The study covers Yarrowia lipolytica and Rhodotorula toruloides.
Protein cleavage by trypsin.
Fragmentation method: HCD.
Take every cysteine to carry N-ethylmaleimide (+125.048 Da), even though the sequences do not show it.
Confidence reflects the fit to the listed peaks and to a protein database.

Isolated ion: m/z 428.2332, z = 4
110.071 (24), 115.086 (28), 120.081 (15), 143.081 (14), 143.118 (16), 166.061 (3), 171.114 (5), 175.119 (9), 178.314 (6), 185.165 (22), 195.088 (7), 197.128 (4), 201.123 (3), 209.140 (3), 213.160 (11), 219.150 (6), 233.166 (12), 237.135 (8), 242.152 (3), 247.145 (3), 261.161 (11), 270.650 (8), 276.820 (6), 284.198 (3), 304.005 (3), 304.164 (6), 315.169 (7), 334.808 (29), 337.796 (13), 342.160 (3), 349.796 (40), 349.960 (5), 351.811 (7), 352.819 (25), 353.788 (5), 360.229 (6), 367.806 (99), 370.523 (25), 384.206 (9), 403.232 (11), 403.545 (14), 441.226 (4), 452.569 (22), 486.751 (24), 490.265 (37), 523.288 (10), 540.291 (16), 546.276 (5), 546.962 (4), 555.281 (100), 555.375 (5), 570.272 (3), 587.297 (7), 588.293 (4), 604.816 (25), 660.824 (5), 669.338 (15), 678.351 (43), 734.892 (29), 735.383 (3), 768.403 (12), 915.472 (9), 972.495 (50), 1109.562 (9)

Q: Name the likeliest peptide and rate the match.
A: AAVLFVHGFVEHVER - 99%

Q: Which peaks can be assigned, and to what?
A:
175.119 y1
304.164 y2
403.232 y3
540.291 y4
270.650 y4^2
669.338 y5
768.403 y6
915.472 y7
972.495 y8
486.751 y8^2
1109.562 y9
555.281 y9^2
370.523 y9^3
604.816 y10^2
403.545 y10^3
678.351 y11^2
452.569 y11^3
734.892 y12^2
490.265 y12^3
523.288 y13^3
546.962 y14^3
143.081 b2
242.152 b3
546.276 y9-H2O^2
115.086 a2
143.118 int. AV-CO
171.114 int. AV
185.165 int. VL-CO
195.088 int. HG
209.140 int. VH-CO
213.160 int. VL
219.150 int. FV-CO
233.166 int. LF-CO
237.135 int. VH
247.145 int. FV
261.161 int. LF
284.198 int. AVL
342.160 int. HGF
360.229 int. VLF
384.206 int. FVH
441.226 int. FVHG
110.071 immonium H
120.081 immonium F

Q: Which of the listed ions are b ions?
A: b2 and b3.